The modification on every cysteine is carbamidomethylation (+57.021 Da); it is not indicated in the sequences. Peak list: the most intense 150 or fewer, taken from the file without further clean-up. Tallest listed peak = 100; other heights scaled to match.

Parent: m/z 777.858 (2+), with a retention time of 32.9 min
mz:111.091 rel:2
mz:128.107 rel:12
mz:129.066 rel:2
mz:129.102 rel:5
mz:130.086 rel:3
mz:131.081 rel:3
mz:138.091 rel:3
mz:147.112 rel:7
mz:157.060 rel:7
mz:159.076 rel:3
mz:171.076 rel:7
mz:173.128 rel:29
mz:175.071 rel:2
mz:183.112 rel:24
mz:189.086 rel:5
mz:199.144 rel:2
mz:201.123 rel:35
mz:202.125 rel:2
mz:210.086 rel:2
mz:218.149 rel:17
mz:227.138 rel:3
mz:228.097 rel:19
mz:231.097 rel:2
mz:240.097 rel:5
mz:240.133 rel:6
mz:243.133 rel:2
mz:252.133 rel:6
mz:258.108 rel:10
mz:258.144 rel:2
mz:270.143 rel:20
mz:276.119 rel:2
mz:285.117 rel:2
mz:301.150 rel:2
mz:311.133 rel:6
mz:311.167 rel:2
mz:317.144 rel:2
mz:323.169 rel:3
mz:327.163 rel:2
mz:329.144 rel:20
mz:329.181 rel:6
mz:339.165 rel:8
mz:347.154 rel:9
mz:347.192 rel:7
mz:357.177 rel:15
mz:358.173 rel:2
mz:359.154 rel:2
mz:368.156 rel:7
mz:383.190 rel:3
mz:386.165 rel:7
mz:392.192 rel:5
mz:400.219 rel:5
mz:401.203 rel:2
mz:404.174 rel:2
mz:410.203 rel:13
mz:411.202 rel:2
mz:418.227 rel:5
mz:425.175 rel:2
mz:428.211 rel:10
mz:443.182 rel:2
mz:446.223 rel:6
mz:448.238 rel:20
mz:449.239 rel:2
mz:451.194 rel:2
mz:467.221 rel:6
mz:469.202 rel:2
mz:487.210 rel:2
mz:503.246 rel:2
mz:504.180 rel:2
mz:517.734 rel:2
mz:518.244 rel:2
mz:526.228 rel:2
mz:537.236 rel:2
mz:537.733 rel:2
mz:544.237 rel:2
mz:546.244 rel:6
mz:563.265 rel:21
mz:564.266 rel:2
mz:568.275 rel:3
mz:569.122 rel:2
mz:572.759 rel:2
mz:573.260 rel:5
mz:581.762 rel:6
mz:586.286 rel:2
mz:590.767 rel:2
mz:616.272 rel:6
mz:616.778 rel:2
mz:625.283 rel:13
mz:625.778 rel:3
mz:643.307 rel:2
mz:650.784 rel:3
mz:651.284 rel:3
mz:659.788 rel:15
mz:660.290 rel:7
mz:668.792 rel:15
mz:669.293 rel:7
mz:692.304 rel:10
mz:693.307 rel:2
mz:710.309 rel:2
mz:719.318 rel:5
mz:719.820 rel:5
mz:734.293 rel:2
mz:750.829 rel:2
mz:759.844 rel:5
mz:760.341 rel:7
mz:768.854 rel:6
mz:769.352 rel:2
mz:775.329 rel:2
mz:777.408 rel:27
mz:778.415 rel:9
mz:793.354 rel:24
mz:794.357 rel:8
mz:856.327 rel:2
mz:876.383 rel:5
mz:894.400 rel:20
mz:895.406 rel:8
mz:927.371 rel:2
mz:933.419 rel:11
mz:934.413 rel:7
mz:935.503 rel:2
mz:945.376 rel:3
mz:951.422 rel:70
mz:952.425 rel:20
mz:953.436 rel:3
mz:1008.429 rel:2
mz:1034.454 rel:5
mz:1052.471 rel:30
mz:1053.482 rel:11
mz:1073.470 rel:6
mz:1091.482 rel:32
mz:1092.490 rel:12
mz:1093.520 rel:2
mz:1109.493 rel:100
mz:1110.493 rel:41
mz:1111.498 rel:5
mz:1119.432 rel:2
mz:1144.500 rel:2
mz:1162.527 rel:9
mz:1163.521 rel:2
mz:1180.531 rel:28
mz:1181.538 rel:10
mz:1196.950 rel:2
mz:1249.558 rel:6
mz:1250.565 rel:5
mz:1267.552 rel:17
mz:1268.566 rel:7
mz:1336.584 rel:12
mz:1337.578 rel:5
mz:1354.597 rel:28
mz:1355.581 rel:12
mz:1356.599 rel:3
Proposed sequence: VTSSAGTGTTEDTEAK [very high, 99%]
Modified residues: none
Calculated mass: 1553.7057 Da
Backbone bonds with an ion: 14 of 15
Taxon: Homo sapiens
Labelled peaks: y1 at 147.112; y2 at 218.149; y3 at 347.192; y4 at 448.238; y5 at 563.265; y6 at 692.304; y7 at 793.354; y8 at 894.400; y9 at 951.422; y10 at 1052.471; y11 at 1109.493; y12 at 1180.531; y12^2 at 590.767; y13 at 1267.552; y14 at 1354.597; b2 at 201.123; b5 at 446.223; b6 at 503.246; y1-H2O at 129.102; y1-NH3 at 130.086; y3-H2O at 329.181; y5-NH3 at 546.244; y8-H2O at 876.383; y9-H2O at 933.419; y10-H2O at 1034.454; y10-H2O^2 at 517.734; y11-H2O at 1091.482; y12-H2O at 1162.527; y12-H2O^2 at 581.762; y13-H2O at 1249.558; y13-H2O^2 at 625.283; y14-H2O at 1336.584; y14-H2O^2 at 668.792; y15-H2O^2 at 719.318; b2-H2O at 183.112; b3-H2O at 270.143; b4-H2O at 357.177; b5-H2O at 428.211; b7-H2O at 586.286; b8-H2O at 643.307; a2 at 173.128; a5 at 418.227; prec-H2O^2 at 768.854; internal AG at 129.066; internal SA-CO at 131.081; internal SS-H2O at 157.060; internal SA at 159.076; internal TS-H2O at 171.076; internal SS at 175.071; internal TS at 189.086; internal TE at 231.097; internal TSS-H2O at 258.108; internal TSS at 276.119; internal SAGT at 317.144; internal TSSA at 347.154; b2 iso1 at 202.125; y4 iso1 at 449.239; y5 iso1 at 564.266; y14-H2O^2 iso1 at 669.293; y6 iso1 at 693.307; y15-H2O^2 iso1 at 719.820; prec-H2O^2 iso1 at 769.352; y7 iso1 at 794.357; y8 iso1 at 895.406; y9 iso1 at 952.425; y9 iso2 at 953.436; y10 iso1 at 1053.482; y11-H2O iso1 at 1092.490; y11 iso1 at 1110.493; y11 iso2 at 1111.498; y12-H2O iso1 at 1163.521; y12 iso1 at 1181.538; y13-H2O iso1 at 1250.565; y13 iso1 at 1268.566; y14-H2O iso1 at 1337.578

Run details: Biological source: Homo sapiens. Precursor fragmentation: HCD.